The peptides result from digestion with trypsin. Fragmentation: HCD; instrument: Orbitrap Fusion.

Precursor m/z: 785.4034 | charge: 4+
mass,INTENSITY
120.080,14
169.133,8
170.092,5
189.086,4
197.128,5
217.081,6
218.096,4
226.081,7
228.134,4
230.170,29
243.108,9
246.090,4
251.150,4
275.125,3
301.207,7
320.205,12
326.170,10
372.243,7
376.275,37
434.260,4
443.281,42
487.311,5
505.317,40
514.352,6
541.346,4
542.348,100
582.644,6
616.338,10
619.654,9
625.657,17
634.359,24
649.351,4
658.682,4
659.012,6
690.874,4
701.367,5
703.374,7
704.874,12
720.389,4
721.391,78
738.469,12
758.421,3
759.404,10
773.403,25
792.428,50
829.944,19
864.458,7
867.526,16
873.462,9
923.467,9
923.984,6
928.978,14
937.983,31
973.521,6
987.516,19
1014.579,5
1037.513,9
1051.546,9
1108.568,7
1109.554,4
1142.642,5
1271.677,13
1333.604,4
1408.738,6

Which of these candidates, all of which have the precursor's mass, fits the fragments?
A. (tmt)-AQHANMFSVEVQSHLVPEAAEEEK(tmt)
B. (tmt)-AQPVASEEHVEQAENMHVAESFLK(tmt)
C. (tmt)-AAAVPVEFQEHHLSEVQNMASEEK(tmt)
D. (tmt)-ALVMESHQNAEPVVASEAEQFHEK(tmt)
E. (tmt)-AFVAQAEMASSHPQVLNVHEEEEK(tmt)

Best fit: C

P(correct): 0.99
Ion assignments: y1 at 376.275, y2 at 505.317, y3 at 634.359, y4 at 721.391, y5 at 792.428, y6 at 923.467, y7 at 1037.513, b1 at 301.207, b2 at 372.243, b3 at 443.281, b4 at 542.348, b6 at 738.469, b8 at 1014.579, b9 at 1142.642, b10 at 1271.677, b11 at 1408.738, b11^2 at 704.874, b12^2 at 773.403, b13^2 at 829.944, b14^2 at 873.462, b14^3 at 582.644, b15^2 at 937.983, b15^3 at 625.657, b16^2 at 987.516, b16^3 at 658.682, b17^2 at 1051.546, b17^3 at 701.367, b18^2 at 1108.568, y2-18 at 487.311, y4-18 at 703.374, b14-18^2 at 864.458, b15-18^2 at 928.978, a4 at 514.352, int VP-28 at 169.133, int SE-28 at 189.086, int VP at 197.128, int SE at 217.081, int NM-28 at 218.096, int VQ at 228.134, int QN at 243.108, int NM at 246.090, int HL at 251.150, int HH at 275.125, int PVE at 326.170, immonium F at 120.080, intact tag at 230.170, b16^3 iso1 at 659.012